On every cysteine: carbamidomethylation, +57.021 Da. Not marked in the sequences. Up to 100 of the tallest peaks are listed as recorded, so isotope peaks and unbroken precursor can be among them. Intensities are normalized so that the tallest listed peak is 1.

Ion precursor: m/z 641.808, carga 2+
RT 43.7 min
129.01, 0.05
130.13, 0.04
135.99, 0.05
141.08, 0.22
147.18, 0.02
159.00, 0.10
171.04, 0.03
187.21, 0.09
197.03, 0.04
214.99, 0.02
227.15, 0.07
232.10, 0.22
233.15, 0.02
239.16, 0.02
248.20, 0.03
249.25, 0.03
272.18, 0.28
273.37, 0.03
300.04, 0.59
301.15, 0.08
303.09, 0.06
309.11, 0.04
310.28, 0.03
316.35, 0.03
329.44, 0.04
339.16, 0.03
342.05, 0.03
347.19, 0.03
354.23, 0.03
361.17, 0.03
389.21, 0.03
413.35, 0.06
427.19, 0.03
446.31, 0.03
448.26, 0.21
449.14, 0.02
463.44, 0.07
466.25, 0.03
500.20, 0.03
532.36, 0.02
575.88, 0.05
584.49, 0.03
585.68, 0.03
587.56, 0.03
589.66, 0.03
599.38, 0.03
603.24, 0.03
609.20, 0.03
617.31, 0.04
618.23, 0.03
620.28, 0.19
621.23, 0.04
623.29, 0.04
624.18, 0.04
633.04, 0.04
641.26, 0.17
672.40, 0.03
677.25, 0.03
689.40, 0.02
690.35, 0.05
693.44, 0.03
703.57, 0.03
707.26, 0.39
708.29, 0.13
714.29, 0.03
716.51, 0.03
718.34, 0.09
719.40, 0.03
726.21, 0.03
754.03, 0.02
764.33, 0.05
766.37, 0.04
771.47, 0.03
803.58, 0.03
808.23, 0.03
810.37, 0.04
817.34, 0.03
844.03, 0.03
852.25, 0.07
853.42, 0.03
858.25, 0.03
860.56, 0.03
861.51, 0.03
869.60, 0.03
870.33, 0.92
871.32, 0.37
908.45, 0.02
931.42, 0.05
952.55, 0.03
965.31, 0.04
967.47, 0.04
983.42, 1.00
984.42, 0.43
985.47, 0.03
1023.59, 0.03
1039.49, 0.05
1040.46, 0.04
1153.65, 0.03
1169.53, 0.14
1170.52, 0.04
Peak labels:
mz,ion
983.42,y9
870.33,y8
300.04,b2
984.42,y9 M+1
707.26,y7
871.32,y8 M+1
272.18,a2
232.10,y2
448.26,y4
620.28,y6
1169.53,y10
708.29,y7 M+1
159.00,imm W
413.35,b3
135.99,imm Y
621.23,y6 M+1
1170.52,y10 M+1
603.24,y6-17
817.34,b7-18
347.19,y3
908.45,a8
449.14,y4 M+1
Likeliest peptide: IWIYSGDTDGR
Estimated probability: 99%
Modified residues: none; Elemental formula: C57H83N15O19; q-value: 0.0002; Neutral mass: 1281.601 Da; Order not fixed by the main ion series: G6-D7, G10-R11

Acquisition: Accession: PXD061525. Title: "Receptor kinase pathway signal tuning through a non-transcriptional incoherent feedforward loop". Organism of origin: Arabidopsis thaliana. The study asks how CLE45 peptide signalling through the receptor kinase BAM3 regulates its downstream effector MAKR5 in Arabidopsis vascular development. MAKR5-GFP was immunoprecipitated from wild-type or bam3-2 backgrounds after mock or CLE45 treatment in three experiments (roots, seedlings, VISUAL-assay cotyledons). Interactors and MAKR5 phosphorylation were analysed by LC-MS/MS. Sample conditions: treatment: CLE45 peptide; material: roots; dose: 20 nM; time: 3 h treatment; extract: anti-GFP immunoprecipitate, gel lane 15-250 kDa. The proteins underwent trypsin digestion. Source instrument: Orbitrap Fusion. Fragment m/z values are accurate only to about 0.5.